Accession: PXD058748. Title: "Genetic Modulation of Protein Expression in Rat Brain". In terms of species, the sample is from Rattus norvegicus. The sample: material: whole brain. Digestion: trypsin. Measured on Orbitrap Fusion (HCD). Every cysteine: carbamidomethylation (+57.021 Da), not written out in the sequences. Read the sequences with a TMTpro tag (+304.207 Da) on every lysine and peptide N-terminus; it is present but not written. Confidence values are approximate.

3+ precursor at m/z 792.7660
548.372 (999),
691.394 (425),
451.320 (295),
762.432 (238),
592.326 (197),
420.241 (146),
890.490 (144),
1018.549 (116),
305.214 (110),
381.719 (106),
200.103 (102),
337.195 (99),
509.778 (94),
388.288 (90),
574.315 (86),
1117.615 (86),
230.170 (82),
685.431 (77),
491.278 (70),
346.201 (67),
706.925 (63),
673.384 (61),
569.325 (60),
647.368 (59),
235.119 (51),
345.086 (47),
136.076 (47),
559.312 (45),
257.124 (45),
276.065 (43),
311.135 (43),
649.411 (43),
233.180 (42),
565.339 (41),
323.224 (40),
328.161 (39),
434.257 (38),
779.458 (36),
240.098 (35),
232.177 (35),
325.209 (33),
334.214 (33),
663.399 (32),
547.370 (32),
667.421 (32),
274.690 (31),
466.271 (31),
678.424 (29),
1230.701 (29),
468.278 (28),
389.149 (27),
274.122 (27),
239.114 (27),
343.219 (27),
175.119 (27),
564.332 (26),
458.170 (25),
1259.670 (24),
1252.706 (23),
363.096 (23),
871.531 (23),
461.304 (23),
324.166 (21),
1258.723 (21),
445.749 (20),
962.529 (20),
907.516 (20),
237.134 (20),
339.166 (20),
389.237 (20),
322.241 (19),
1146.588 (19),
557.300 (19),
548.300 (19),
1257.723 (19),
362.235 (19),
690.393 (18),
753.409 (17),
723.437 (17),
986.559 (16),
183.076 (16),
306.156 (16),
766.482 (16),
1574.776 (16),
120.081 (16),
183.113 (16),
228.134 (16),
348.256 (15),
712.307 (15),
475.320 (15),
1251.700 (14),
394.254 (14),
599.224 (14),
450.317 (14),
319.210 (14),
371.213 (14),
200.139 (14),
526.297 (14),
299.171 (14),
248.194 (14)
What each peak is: 451.320 y1, 548.372 y2, 274.690 y2++, 685.431 y3, 343.219 y3++, 871.531 y5, 986.559 y6, 1146.588 y7, 1259.670 y8, 420.241 b1, 491.278 b2, 592.326 b3, 691.394 b4, 762.432 b5, 890.490 b6, 1018.549 b7, 1117.615 b8, 1230.701 b9, 667.421 y3-H2O, 574.315 b3-H2O, 673.384 b4-H2O, 1574.776 b12-H2O, 564.332 a3, 663.399 a4, 200.103 int AQ, 200.139 int QV-CO, 228.134 int QV, 235.119 int HP, 237.134 int VH, 257.124 int QQ, 274.122 int LC, 276.065 int CD, 299.171 int VAQ, 306.156 int SVH-H2O, 324.166 int SVH, 328.161 int AQQ, 345.086 int CDS-H2O, 363.096 int CDS, 389.149 int LCD, 305.214 whole tag
Peptide call: DATVAQQVLCDSVHPK
Certainty: 0.99
Formula: C90[13C]14H172N24[15N]4O32S
Error: -0.1 ppm
Share of listed intensity explained: 66%
From protein: ELMO domain containing 1 (Elmod1, A0A8I6GJG9)
Protein positions: 237-252
Measured neutral mass: 2375.276 Da
Order not fixed by the main ion series: S12-V13